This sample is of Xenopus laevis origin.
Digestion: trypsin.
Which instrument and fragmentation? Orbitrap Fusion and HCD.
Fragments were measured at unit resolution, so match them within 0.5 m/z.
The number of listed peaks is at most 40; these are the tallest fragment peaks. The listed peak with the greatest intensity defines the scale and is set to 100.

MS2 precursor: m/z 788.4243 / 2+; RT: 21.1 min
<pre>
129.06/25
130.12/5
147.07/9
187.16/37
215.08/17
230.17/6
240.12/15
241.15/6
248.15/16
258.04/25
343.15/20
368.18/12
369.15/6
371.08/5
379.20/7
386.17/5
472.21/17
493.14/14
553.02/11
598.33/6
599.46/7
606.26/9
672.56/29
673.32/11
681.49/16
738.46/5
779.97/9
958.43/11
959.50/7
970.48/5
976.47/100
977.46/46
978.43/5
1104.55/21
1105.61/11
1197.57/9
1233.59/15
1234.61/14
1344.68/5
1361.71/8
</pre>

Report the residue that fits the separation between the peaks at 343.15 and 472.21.
Observed 129.06, residue mass 129.04, matched to glutamate (E).

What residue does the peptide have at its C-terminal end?
It is lysine (K).

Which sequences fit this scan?
TLQEKPSSVLNMTK
Probability correct: 99%
Runners-up: none close

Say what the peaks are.
976.47 (y9); 977.46 (y9 isotope); 187.16 (a2); 129.06 (y1-H2O); 1104.55 (y10); 343.15 (b3); 215.08 (b2); 472.21 (b4); 248.15 (y2); 681.49 (y12^2); 1233.59 (y11); 1234.61 (y11 isotope); 493.14 (y4); 1105.61 (y10 isotope); 553.02 (y10^2); 958.43 (y9-H2O); 606.26 (y5); 147.07 (y1); 1197.57 (b11); 1361.71 (y12); 379.20 (y3); 599.46 (b11^2); 230.17 (y2-H2O); 970.48 (b9); 1344.68 (y12-NH3)

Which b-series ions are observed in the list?
b2, b3, b4, b9 and b11.

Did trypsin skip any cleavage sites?
No site was missed.

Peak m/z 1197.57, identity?
Peak m/z 1197.57 -> b11: the first 11 residues (TLQEKPSSVLN), charge 1+.

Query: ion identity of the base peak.
m/z 976.47 is assigned as y9, that is, the last 9 residues (PSSVLNMTK), charge 1+.